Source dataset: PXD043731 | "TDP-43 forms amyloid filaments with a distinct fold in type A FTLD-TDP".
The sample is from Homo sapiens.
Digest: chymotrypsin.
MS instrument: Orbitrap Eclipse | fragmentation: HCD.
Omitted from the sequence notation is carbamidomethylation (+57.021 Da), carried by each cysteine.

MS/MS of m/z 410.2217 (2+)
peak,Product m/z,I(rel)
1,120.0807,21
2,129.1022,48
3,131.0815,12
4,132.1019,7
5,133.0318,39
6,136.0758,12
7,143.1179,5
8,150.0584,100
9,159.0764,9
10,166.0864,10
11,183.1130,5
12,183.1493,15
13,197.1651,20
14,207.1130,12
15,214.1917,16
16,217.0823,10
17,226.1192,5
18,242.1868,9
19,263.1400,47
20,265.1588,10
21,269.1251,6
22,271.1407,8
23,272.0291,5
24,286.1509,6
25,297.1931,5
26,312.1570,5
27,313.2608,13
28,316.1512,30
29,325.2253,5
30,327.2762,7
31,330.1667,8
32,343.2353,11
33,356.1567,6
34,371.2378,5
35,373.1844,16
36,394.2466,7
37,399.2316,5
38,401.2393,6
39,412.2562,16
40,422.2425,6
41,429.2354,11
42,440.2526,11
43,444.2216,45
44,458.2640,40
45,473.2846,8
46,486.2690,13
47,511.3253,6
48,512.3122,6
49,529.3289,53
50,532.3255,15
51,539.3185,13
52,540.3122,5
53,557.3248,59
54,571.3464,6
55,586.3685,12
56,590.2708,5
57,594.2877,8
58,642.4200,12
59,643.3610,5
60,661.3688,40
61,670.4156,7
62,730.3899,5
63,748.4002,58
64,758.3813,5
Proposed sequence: ASERLPF
Match probability: 99%
Modified residues: none | Molecular formula: C37H58N10O11 | Calculated monoisotopic mass: 818.4287 Da | Precursor error: +0.2 ppm | Matched intensity: 29% | Protein: Rab3 GTPase-activating protein non-catalytic subunit (RAB3GAP2, Q9H2M9) | Species: Homo sapiens | Precursor neutral mass: 818.429 Da | Order taken from the database: none
Annotated peaks: 120.0807 immonium F; 131.0815 a2; 159.0764 b2; 166.0864 y1; 263.1400 y2; 373.1844 internal-SER; 444.2216 b4; 486.2690 internal-SERL; 532.3255 y4; 643.3610 y5-H2O; 661.3688 y5; 730.3899 y6-H2O; 748.4002 y6